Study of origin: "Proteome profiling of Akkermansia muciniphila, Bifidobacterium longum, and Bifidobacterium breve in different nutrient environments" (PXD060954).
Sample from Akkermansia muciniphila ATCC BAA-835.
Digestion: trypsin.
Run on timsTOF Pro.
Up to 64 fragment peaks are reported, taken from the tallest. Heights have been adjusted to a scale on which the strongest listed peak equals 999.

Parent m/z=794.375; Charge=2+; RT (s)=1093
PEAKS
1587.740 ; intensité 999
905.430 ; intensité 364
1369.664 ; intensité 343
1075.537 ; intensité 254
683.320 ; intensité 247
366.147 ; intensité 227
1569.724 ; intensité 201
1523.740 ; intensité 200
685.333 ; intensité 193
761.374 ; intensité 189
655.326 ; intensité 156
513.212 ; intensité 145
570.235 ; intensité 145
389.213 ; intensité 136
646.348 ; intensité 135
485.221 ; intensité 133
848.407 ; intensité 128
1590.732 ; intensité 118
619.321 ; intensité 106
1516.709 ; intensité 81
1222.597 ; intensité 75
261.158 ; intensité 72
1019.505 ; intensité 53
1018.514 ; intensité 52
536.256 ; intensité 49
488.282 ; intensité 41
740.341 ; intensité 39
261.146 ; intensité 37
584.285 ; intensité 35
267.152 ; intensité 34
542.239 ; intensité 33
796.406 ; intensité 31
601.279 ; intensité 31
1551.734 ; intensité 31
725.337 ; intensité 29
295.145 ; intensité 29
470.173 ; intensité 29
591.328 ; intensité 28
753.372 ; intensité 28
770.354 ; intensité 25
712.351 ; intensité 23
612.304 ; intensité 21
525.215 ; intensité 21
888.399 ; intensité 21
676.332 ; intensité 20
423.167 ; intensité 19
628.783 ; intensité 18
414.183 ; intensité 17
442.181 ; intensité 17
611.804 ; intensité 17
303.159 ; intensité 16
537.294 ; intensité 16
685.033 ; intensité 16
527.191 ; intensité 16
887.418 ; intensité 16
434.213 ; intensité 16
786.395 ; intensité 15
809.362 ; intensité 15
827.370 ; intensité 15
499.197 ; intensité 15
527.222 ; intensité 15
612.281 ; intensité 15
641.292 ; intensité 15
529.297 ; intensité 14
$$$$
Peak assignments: 261.158 y2; 389.213 y4; 488.282 y5; 646.348 y7; 761.374 y8; 848.407 y9; 905.430 y10; 1018.514 y11; 1075.537 y12; 1222.597 y13; 611.804 y13++; 1369.664 y14; 685.333 y14++; 1516.709 y15; 366.147 b3; 513.212 b4; 570.235 b5; 683.320 b6; 740.341 b7; 827.370 b8; 887.418 y10-H2O; 888.399 y10-NH3; 676.332 y14-H2O++; 619.321 b6-CH4SO; 809.362 b8-H2O; 485.221 a4; 542.239 a5; 655.326 a6; 1587.740 precursor; 295.145 int. FF; 442.181 int. M[Oxidation]FF; 499.197 int. M[Oxidation]FFG; 612.304 y13++ 13C
Assignment: AM[Oxidation]FFGLGSDGTVGANK (0.99)
Calculated mass: 1586.7399 Da
Backbone bonds with an ion: 12 of 15
Source protein: Pyruvate flavodoxin/ferredoxin oxidoreductase domain protein (Amuc_0799, B2UQ98)
Protein positions: 433-448
Species: Akkermansia muciniphila
Order taken from the database: G10-T11, G13-A14, N15-K16